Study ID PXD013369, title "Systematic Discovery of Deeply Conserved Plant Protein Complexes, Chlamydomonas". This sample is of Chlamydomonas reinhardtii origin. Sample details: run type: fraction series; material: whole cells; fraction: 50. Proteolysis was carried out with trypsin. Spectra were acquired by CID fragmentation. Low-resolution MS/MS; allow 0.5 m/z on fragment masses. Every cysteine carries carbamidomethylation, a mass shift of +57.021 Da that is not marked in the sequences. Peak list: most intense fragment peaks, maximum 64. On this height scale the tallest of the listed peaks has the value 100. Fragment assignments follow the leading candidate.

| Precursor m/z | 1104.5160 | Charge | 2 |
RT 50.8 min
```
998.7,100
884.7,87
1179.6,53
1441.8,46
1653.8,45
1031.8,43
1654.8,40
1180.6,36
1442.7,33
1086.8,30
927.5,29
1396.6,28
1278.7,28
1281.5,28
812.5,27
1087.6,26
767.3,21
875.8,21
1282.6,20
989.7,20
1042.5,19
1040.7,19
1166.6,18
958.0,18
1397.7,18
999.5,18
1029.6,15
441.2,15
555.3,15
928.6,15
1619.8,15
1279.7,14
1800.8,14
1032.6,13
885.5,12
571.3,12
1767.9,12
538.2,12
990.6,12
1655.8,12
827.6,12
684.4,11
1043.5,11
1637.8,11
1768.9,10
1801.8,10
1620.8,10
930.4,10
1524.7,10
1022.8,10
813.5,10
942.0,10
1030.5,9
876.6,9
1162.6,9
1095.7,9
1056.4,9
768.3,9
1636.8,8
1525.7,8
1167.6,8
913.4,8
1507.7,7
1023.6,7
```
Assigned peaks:
* 571.3 = y4+
* 684.4 = y5+ +L
* 812.5 = y6+ +K
* 927.5 = y7+ +D
* 1042.5 = y8+ +D
* 1179.6 = y9+ +H
* 1278.7 = y10+ +V
* 1441.8 = y11+ +Y
* 1653.8 = y13+ +PD
* 827.6 = y13++
* 1767.9 = y14+ +N
* 884.7 = y14++
* 942.0 = y15++ +D
* 998.7 = y16++ +I
* 441.2 = b4+
* 555.3 = b5+ +N
* 767.3 = b7+ +PD
* 930.4 = b8+ +Y
* 1029.6 = b9+ +V
* 1166.6 = b10+ +H
* 1281.5 = b11+ +D
* 1396.6 = b12+ +D
* 1524.7 = b13+ +K
* 1637.8 = b14+ +L
* 1800.8 = b15+ +Y
* 958.0 = b16++ +N
* 1031.8 = b17++ +F
* 1162.6 = y9-NH3+
* 1636.8 = y13-NH3+
* 538.2 = b5-NH3+
* 913.4 = b8-NH3+
* 1507.7 = b13-NH3+
* 1619.8 = b14-H2O+
* 1095.7 = parent-H2O++
* 768.3 = b7+ 13C
* 813.5 = y6+ 13C
* 928.6 = y7+ 13C
* 1030.5 = b9+ 13C
* 1043.5 = y8+ 13C
* 1167.6 = b10+ 13C
* 1180.6 = y9+ 13C
* 1279.7 = y10+ 13C
* 1282.6 = b11+ 13C
* 1397.7 = b12+ 13C
* 1442.7 = y11+ 13C
* 1525.7 = b13+ 13C
* 1654.8 = y13+ 13C
* 1768.9 = y14+ 13C
* 1801.8 = b15+ 13C
Possible identities: {"PDIDNPDYVHDDKLYNFK": "99%"}
PTMs: none
Formula: C100H142N24O33
Calculated monoisotopic mass: 2207.0171 Da
Error: +0.2 ppm
Matched intensity: 82%
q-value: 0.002
Taxon: Chlamydomonas reinhardtii
Measured neutral mass: 2207.017 Da
Peptide ends: one end was not made by the enzyme
Order not shown by the fragments: P1-D2, P6-D7